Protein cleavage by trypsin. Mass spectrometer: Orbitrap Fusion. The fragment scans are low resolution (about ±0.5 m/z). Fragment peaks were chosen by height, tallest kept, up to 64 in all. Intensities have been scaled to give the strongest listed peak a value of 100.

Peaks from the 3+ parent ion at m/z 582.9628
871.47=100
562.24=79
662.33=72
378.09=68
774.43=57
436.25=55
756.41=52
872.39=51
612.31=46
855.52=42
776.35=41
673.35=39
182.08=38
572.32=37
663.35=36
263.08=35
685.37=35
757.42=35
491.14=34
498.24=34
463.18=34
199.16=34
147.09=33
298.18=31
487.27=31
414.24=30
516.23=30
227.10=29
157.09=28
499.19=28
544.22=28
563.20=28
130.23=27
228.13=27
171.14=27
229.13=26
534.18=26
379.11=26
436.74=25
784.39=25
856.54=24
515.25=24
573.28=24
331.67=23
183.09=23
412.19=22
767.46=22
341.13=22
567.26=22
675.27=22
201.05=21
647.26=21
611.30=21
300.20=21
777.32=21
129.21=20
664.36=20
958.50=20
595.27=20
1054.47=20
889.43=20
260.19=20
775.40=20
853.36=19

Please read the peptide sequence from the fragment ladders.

Neutral precursor mass: 1745.867 Da, from m/z 582.9628 at charge 3+.

y ladder from the C-terminus, baseline water + proton = 19.018:
y1 147.09: +128.07 = K/Q
y2 260.19: +113.10 = L/I
y4 487.27: +227.08 = a gap that could be A + R, or K/Q + V, or L/I + N
y5 673.35: +186.08 = W
y6 774.43: +101.08 = T
y7 871.47: +97.04 = P
y8 958.50: +87.03 = S
How far from the last y ion to MH+? 788.37 = an unread stretch

With a proton (1.007) as the starting point, the b ladder from the N-terminus reads:
b2 263.08: +262.07 = a gap that could be D + F, or D + M(+15.99), or M + M, or V + Y
b3 378.09: +115.01 = D
b4 491.14: +113.05 = L/I
b5 562.24: +71.10 = A
b6 675.27: +113.03 = L/I

Between the cleavages of b 675.27 and y 958.50, by the precursor mass: 114.11 = N

Partial sequence: {262.07}DLALNSPTW{227.08}L(K/Q). L is written for L/I.

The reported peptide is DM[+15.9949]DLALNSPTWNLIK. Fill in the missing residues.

- DM[+15.9949]: calculated 262.062, observed 262.07
- NL: calculated 227.127, observed 227.08
Total: 1745.866 Da calculated, 1745.867 Da from the precursor.

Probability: 99%
Fragment ions: 147.09 [y1]; 260.19 [y2]; 487.27 [y4]; 673.35 [y5]; 774.43 [y6]; 871.47 [y7]; 436.25 [y7++]; 958.50 [y8]; 685.37 [y12++]; 263.08 [b2]; 378.09 [b3]; 491.14 [b4]; 562.24 [b5]; 675.27 [b6]; 544.22 [b5-H2O]; 534.18 [a5]; 647.26 [a6]; 563.20 [b5 isotope]; 775.40 [y6 isotope]; 872.39 [y7 isotope]